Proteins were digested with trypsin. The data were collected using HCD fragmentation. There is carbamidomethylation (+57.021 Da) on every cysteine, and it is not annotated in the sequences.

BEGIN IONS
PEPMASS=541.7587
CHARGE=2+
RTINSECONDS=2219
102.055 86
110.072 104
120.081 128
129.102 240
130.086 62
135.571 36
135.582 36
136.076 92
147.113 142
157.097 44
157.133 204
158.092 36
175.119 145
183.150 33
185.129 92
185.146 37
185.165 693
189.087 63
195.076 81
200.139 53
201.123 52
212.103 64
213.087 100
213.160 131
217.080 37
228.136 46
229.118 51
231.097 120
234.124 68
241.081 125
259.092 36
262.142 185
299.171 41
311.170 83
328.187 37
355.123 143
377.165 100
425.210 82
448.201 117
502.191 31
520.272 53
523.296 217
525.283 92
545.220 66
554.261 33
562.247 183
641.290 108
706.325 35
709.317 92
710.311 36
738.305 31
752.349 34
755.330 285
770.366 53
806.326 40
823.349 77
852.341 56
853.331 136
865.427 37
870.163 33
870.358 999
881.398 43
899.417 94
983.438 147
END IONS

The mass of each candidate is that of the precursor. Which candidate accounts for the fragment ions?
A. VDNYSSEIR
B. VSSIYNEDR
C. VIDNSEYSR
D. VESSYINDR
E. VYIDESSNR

Option C, VIDNSEYSR.

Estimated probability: 99%
Peak annotations: y1+ 175.12, y3+ 425.21, y4+ 554.26, y5+ 641.29, y6+ 755.33, y7+ 870.36, y8+ 983.44, b2+ 213.16, b3+ 328.19, y1-NH3+ 158.09, y6-NH3+ 738.31, y7-H2O+ 852.34, y7-NH3+ 853.33, a2+ 185.17, int(SE-CO) 189.09, int(ID-CO) 201.12, int(SE) 217.08, int(ID) 229.12, immonium E 102.06, immonium Y 136.08